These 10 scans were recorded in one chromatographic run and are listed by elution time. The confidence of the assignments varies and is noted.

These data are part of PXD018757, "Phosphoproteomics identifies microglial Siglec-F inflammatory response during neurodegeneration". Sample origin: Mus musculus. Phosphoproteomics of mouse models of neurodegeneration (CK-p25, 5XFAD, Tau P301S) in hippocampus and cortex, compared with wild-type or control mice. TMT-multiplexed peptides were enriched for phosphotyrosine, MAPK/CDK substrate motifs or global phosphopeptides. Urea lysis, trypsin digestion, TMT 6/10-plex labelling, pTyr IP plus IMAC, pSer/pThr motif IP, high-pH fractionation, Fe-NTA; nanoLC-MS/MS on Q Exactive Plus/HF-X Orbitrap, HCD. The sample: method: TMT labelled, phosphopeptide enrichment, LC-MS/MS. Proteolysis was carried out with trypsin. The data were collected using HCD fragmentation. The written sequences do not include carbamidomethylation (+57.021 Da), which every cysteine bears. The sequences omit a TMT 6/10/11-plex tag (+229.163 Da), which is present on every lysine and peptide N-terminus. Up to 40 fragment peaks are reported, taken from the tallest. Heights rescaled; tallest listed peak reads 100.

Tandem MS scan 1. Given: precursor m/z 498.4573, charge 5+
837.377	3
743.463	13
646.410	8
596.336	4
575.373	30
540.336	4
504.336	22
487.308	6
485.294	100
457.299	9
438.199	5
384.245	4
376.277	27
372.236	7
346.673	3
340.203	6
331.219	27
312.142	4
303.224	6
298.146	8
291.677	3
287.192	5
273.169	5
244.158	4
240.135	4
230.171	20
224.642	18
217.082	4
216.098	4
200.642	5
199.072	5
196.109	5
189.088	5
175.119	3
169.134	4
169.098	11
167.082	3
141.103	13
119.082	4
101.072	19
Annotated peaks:
| m/z | ion |
|---|---|
| 376.28 | y1+ |
| 504.34 | y2+ |
| 575.37 | y3+ |
| 646.41 | y4+ |
| 743.46 | y5+ |
| 372.24 | y5++ |
| 331.22 | b1+ |
| 485.29 | b3+ |
| 487.31 | y2-NH3+ |
| 244.16 | y2-NH3++ |
| 303.22 | a1+ |
| 457.30 | a3+ |
| 141.10 | PA-CO internal |
| 169.10 | PA internal |
| 189.09 | DT-CO internal |
| 199.07 | DT-H2O internal |
| 216.10 | SQ internal |
| 217.08 | DT internal |
| 240.14 | PAA internal |
| 101.07 | Imm-Q |
| 230.17 | whole tag |
First choice: TPGPPSSQGS(+79.97)PVDTQPAAQK
Confidence in the match: 55%
Other contenders: TPGPPSS(+79.97)QGSPVDTQPAAQK (confidence 15%); TPGPPS(+79.97)SQGSPVDTQPAAQK (confidence 10%); TPGPPSSQGSPVDT(+79.97)QPAAQK (confidence 5%)
Same sequence; the site is what is uncertain.

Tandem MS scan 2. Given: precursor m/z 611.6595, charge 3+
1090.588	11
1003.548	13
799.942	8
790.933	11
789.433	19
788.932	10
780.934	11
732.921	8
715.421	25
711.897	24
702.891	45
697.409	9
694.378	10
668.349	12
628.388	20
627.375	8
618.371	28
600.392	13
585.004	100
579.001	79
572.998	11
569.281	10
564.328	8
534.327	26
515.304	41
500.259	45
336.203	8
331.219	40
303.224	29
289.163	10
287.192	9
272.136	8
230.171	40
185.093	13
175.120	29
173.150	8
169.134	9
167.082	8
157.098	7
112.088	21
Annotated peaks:
| m/z | ion |
|---|---|
| 175.12 | y1+ |
| 289.16 | y2+ |
| 500.26 | y4+ |
| 331.22 | b1+ |
| 515.30 | b3+ |
| 628.39 | b4+ |
| 715.42 | b5+ |
| 534.33 | b8++ |
| 272.14 | y2-NH3+ |
| 569.28 | y5-H3PO4+ |
| 668.35 | y6-H3PO4+ |
| 702.89 | y13-H3PO4++ |
| 697.41 | b5-H2O+ |
| 618.37 | b10-H3PO4++ |
| 780.93 | b13-H3PO4++ |
| 303.22 | a1+ |
| 600.39 | a4+ |
| 579.00 | precursor-H3PO4+++ |
| 157.10 | PS-CO internal |
| 167.08 | PS-H2O internal |
| 185.09 | PS internal |
| 112.09 | Imm-R-NH3 |
| 230.17 | whole tag |
First choice: TPSISPVRVS(+79.97)PNNR
Confidence in the match: 99%
Explained intensity: 67%

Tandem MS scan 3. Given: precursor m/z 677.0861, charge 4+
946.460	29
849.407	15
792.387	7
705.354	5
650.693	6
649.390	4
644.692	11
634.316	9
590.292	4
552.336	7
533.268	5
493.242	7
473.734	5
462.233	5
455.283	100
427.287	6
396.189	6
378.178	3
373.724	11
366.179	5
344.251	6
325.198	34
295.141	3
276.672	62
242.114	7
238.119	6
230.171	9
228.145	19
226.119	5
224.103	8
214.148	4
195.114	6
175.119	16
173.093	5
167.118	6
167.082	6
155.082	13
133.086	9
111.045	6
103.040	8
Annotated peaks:
| m/z | ion |
|---|---|
| 175.12 | y1+ |
| 462.23 | y4+ |
| 533.27 | y5+ |
| 634.32 | y6+ |
| 705.35 | y7+ |
| 792.39 | y8+ |
| 849.41 | y9+ |
| 946.46 | y10+ |
| 473.73 | y10++ |
| 455.28 | b2+ |
| 552.34 | b3+ |
| 649.39 | b4+ |
| 427.29 | a2+ |
| 155.08 | PG internal |
| 167.12 | PP-CO internal |
| 173.09 | AT internal |
| 195.11 | PP internal |
| 224.10 | PGS-H2O internal |
| 226.12 | QP internal |
| 242.11 | PGS internal |
| 230.17 | whole tag |
First choice: PQPPPPPPSAAS(+79.97)PGATPGSATASAER
Confidence in the match: 90%
Explained intensity: 56%

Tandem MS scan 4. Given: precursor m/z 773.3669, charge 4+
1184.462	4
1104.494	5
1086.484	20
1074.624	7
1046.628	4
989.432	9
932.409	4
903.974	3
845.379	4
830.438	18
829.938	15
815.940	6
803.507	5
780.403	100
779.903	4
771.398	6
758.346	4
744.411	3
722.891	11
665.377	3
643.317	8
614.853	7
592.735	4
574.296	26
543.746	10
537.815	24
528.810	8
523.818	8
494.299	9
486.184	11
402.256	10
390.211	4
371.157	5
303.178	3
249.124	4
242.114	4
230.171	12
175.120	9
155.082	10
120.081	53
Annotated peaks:
| m/z | ion |
|---|---|
| 175.12 | y1+ |
| 303.18 | y2+ |
| 390.21 | y3+ |
| 574.30 | y5+ |
| 1184.46 | y11+ |
| 592.74 | y11++ |
| 803.51 | b3+ |
| 402.26 | b3++ |
| 494.30 | b5++ |
| 1074.62 | b6+ |
| 537.82 | b6++ |
| 614.85 | b8++ |
| 665.38 | b9++ |
| 722.89 | b10++ |
| 780.40 | b11++ |
| 829.94 | b12++ |
| 643.32 | y6-H3PO4+ |
| 758.35 | y7-H3PO4+ |
| 845.38 | y8-H3PO4+ |
| 932.41 | y9-H3PO4+ |
| 989.43 | y10-H3PO4+ |
| 1086.48 | y11-H3PO4+ |
| 543.75 | y11-H3PO4++ |
| 528.81 | b6-H2O++ |
| 771.40 | b11-H2O++ |
| 1046.63 | a6+ |
| 155.08 | PG internal |
| 242.11 | SPG internal |
| 249.12 | FT internal |
| 371.16 | PGTD internal |
| 486.18 | PGTDD internal |
| 120.08 | Imm-F |
| 230.17 | whole tag |
| 830.44 | b12++ M+1 |
First choice: SKEPSSPGTDDVFTPGSSDS(+79.97)PSSQR
Confidence in the match: 98%
Explained intensity: 94%; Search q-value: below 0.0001

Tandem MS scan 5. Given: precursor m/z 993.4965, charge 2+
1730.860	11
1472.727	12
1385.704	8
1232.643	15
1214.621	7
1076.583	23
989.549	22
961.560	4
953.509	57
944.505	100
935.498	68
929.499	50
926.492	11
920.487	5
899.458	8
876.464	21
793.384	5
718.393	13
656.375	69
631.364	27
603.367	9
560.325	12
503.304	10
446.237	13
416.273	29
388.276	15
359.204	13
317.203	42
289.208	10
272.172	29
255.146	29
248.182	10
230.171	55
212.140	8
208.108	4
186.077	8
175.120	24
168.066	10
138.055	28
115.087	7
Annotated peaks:
| m/z | ion |
|---|---|
| 175.12 | y1+ |
| 272.17 | y2+ |
| 359.20 | y3+ |
| 446.24 | y4+ |
| 656.38 | y6+ |
| 317.20 | b1+ |
| 416.27 | b2+ |
| 503.30 | b3+ |
| 560.33 | b4+ |
| 631.36 | b5+ |
| 718.39 | b6+ |
| 876.46 | b8+ |
| 989.55 | b9+ |
| 1076.58 | b10+ |
| 255.15 | y2-NH3+ |
| 899.46 | y9-H3PO4+ |
| 1385.70 | y15-H3PO4+ |
| 1472.73 | y16-H3PO4+ |
| 1232.64 | b12-H3PO4+ |
| 289.21 | a1+ |
| 388.28 | a2+ |
| 603.37 | a5+ |
| 961.56 | a9+ |
| 944.51 | precursor-H3PO4++ |
| 230.17 | whole tag |
First choice: SVSGASTGLSSS(+79.97)PLSSPR
Confidence in the match: 90%
Other contenders: SVSGASTGLSS(+79.97)SPLSSPR (confidence 5%)
Same sequence; the site is what is uncertain.
Explained intensity: 68%

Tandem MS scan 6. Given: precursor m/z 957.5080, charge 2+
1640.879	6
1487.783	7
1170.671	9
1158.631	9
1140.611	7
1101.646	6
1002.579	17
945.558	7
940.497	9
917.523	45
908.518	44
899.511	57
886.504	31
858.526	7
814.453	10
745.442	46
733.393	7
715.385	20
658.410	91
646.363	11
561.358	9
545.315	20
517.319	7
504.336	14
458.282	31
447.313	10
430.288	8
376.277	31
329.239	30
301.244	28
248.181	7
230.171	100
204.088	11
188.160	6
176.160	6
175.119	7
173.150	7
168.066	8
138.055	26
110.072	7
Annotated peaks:
| m/z | ion |
|---|---|
| 376.28 | y1+ |
| 447.31 | y2+ |
| 504.34 | y3+ |
| 561.36 | y4+ |
| 658.41 | y5+ |
| 745.44 | y6+ |
| 858.53 | y7+ |
| 945.56 | y8+ |
| 1002.58 | y9+ |
| 1101.65 | y10+ |
| 329.24 | b1+ |
| 458.28 | b2+ |
| 545.32 | b3+ |
| 646.36 | b4+ |
| 1170.67 | y11-H3PO4+ |
| 1487.78 | y14-H3PO4+ |
| 715.39 | b5-H3PO4+ |
| 814.45 | b6-H3PO4+ |
| 1158.63 | b10-H3PO4+ |
| 301.24 | a1+ |
| 430.29 | a2+ |
| 517.32 | a3+ |
| 908.52 | precursor-H3PO4++ |
| 230.17 | whole tag |
First choice: VESTS(+79.97)VGSISPGGAK
Confidence in the match: 98%
Explained intensity: 70%; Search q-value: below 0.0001

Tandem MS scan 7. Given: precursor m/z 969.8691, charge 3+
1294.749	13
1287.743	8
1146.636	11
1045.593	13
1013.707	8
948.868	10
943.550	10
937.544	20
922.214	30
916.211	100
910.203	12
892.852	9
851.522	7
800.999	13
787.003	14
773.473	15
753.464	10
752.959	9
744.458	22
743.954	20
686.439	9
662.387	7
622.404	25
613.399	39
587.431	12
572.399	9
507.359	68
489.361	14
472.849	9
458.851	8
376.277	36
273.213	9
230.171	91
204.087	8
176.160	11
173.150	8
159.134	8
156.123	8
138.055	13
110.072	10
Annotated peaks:
| m/z | ion |
|---|---|
| 376.28 | y1+ |
| 489.36 | y2+ |
| 587.43 | b1+ |
| 472.85 | b2++ |
| 662.39 | b5++ |
| 572.40 | y3-CH4SO+ |
| 686.44 | y4-CH4SO+ |
| 773.47 | y5-CH4SO+ |
| 1045.59 | y8-CH4SO+ |
| 1146.64 | y9-CH4SO+ |
| 1013.71 | b3-H3PO4+ |
| 507.36 | b3-H3PO4++ |
| 613.40 | b5-H3PO4++ |
| 743.95 | b7-H3PO4++ |
| 230.17 | whole tag |
| 744.46 | b7-H3PO4++ M+1 |
First choice: KKS(+79.97)PDFNLTGSQSNM(+15.99)LK
Confidence in the match: 90%
Explained intensity: 51%

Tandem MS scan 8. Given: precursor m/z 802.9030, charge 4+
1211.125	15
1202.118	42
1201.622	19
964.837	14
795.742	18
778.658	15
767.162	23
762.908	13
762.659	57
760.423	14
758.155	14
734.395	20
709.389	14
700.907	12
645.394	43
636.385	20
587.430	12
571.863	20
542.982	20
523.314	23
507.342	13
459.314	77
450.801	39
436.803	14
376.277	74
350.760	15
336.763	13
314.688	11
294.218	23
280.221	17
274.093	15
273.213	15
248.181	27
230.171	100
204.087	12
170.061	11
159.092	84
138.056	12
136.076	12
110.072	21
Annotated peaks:
| m/z | ion |
|---|---|
| 376.28 | y1+ |
| 523.31 | y2+ |
| 709.39 | y3+ |
| 587.43 | b1+ |
| 294.22 | b1++ |
| 350.76 | b2++ |
| 450.80 | b4++ |
| 507.34 | b5++ |
| 571.86 | b6++ |
| 636.39 | b7++ |
| 700.91 | b8++ |
| 459.31 | y2-CH4SO+ |
| 645.39 | y3-CH4SO+ |
| 760.42 | y4-CH4SO+ |
| 1201.62 | b18-H3PO4++ |
| 159.09 | Imm-W |
| 230.17 | whole tag |
| 1202.12 | b18-H3PO4++ M+1 |
First choice: KIAELEEERSQGSTSNS(+79.97)DWM(+15.99)K
Confidence in the match: 25%
Other contenders: KIAELEEERSQGS(+79.97)TSNSDWM(+15.99)K (confidence 25%); KIAELEEERSQGSTS(+79.97)NSDWM(+15.99)K (confidence 20%); KIAELEEERS(+79.97)QGSTSNSDWM(+15.99)K (confidence 15%); none of these (confidence 15%)
Same sequence; the site is what is uncertain.

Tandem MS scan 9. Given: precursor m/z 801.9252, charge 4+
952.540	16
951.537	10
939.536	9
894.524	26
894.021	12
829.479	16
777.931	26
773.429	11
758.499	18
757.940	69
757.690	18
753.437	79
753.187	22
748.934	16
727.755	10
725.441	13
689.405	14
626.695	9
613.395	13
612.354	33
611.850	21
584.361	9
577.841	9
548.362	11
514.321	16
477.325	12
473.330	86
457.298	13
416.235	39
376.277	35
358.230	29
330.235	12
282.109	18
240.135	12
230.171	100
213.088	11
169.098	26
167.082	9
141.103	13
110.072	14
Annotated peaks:
| m/z | ion |
|---|---|
| 376.28 | y1+ |
| 477.33 | y2+ |
| 548.36 | y3+ |
| 758.50 | y5+ |
| 894.02 | y13++ |
| 358.23 | b1+ |
| 457.30 | b2+ |
| 514.32 | b3+ |
| 613.40 | b4+ |
| 757.94 | y10-NH3++ |
| 829.48 | b6-H3PO4+ |
| 330.24 | a1+ |
| 230.17 | whole tag |
First choice: QVGVFS(+79.97)PARS(+79.97)PGTEEAKSPLATK
Confidence in the match: 70%
Other contenders: QVGVFS(+79.97)PARSPGTEEAKS(+79.97)PLATK (confidence 15%); none of these (confidence 15%)
Same sequence; the site is what is uncertain.

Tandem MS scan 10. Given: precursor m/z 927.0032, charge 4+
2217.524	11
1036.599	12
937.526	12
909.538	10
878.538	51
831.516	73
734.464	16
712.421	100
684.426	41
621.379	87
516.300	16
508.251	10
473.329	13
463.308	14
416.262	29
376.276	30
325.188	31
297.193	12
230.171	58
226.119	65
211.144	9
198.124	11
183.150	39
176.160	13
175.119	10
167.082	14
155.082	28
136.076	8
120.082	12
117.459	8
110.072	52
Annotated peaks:
| m/z | ion |
|---|---|
| 376.28 | y1+ |
| 463.31 | y2+ |
| 621.38 | y4+ |
| 734.46 | y5+ |
| 831.52 | y6+ |
| 416.26 | y6++ |
| 516.30 | b4+ |
| 712.42 | b6+ |
| 937.53 | b9+ |
| 1036.60 | b10+ |
| 684.43 | a6+ |
| 909.54 | a9+ |
| 155.08 | GP internal |
| 183.15 | LP-CO internal |
| 211.14 | LP internal |
| 226.12 | AGP internal |
| 325.19 | AGPV internal |
| 110.07 | Imm-H |
| 230.17 | whole tag |
First choice: ASAGPVPGAVVIAEGLHPSLPS(+79.97)PTGNSTPLGTSK
Confidence in the match: 40%
Other contenders: ASAGPVPGAVVIAEGLHPSLPSPTGNST(+79.97)PLGTSK (confidence 25%); ASAGPVPGAVVIAEGLHPS(+79.97)LPSPTGNSTPLGTSK (confidence 10%); ASAGPVPGAVVIAEGLHPSLPSPTGNS(+79.97)TPLGTSK (confidence 10%); none of these (confidence 15%)
Same sequence; the site is what is uncertain.